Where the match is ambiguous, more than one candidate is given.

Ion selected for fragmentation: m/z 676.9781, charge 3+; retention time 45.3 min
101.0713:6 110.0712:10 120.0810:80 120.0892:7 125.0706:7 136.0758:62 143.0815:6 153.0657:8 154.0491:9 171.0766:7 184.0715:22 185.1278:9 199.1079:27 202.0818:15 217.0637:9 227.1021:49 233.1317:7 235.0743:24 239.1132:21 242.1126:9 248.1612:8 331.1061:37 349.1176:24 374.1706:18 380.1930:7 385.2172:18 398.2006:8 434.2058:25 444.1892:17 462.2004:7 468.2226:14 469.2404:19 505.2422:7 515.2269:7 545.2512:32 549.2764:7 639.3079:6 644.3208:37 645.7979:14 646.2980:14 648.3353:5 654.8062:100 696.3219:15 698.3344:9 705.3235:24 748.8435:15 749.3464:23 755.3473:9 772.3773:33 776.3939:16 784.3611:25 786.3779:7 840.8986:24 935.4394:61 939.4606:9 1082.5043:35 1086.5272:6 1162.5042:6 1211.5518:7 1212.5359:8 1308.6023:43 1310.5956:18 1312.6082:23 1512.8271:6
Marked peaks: 248.1612 is y2 | 385.2172 is y3 | 545.2512 is y4 | 644.3208 is y5 | 772.3773 is y6 | 935.4394 is y7 | 468.2226 is y7(2+) | 1082.5043 is y8 | 1211.5518 is y9 | 1308.6023 is y10 | 654.8062 is y10(2+) | 705.3235 is y11(2+) | 748.8435 is y12(2+) | 784.3611 is y13(2+) | 840.8986 is y14(2+) | 202.0818 is b3 | 349.1176 is b4 | 462.2004 is b5 | 755.3473 is y6-NH3 | 645.7979 is y10-H2O(2+) | 646.2980 is y10-NH3(2+) | 696.3219 is y11-H2O(2+) | 184.0715 is b3-H2O | 331.1061 is b4-H2O | 398.2006 is b5-CH4SO | 444.1892 is b5-H2O | 469.2404 is b6-CH4SO | 515.2269 is b6-H2O | 434.2058 is a5 | 185.1278 is int(LA) | 199.1079 is int(TP) | 217.0637 is int(SM(ox)-H2O) | 227.1021 is int(PE) | 235.0743 is int(SM(ox)) | 239.1132 is int(HT) | 374.1706 is int(PEF) | 101.0713 is imm. Q | 110.0712 is imm. H | 120.0810 is imm. F | 136.0758 is imm. Y | 749.3464 is y12(2+) iso1
Best candidate: GGSM(ox)LASTPEFYQVC(cam)HTK (confidence 0.99)
Molecular formula: C87H133N23O29S2; Mass error: +2.2 ppm; Protein's organism: Homo sapiens; Measured neutral mass: 2027.912 Da; Order not fixed by the main ion series: G1-S3, T17-K18

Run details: The analysed material came from Homo sapiens. Experimental condition: extract: diGly (K-epsilon-GG) ubiquitin remnant enrichment; method: triplex SILAC (light/medium/heavy), basic reversed-phase fractionation, Q Exactive; silac mix: light DMSO, medium lenalidomide 1 uM, heavy lenalidomide 10 uM; fraction: 3. Fragmentation was done with HCD.